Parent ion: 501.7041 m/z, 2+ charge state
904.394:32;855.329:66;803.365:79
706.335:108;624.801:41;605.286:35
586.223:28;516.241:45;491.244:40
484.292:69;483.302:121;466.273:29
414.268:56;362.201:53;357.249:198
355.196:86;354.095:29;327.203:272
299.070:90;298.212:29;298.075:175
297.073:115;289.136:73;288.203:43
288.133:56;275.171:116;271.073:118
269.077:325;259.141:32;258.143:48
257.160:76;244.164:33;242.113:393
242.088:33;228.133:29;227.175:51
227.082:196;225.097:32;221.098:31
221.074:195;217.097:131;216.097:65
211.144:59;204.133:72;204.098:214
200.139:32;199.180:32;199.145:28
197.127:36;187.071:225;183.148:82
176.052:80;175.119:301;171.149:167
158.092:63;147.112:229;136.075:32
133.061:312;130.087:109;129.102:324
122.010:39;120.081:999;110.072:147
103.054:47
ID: FC[Methylthio]TNESQK (confidence 99%)
Calculated monoisotopic mass: 1001.3947 Da
Mass error: -1.0 ppm
Matched intensity: 35%
Bonds covered: 7 of 7
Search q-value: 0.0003
From protein: Phospholysine phosphohistidine inorganic pyrophosphate phosphatase (LHPP, Q9H008)
Organism: Homo sapiens
Neutral mass: 1001.394 Da
Order not fixed by the main ion series: none
Fragment assignments:
imm F	120.081
y1-H2O	129.102
y1-NH3	130.087
y1	147.112
y2-H2O	257.160
y2-NH3	258.143
a2	269.077
y2	275.171
b2	297.073
y3	362.201
y4	491.244
y5	605.286
y6	706.335
y7	855.329

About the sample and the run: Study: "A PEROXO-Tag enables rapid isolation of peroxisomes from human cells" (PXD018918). Species: Homo sapiens. Sample details: strain: HEK293T; material: whole-cell lysate; extract: none (whole-cell digest); pool: Control-PEROXO and HA-PEROXO cells combined, high pH fractionated. Digestion enzyme: trypsin. For these measurements the instrument was Q Exactive HF-X.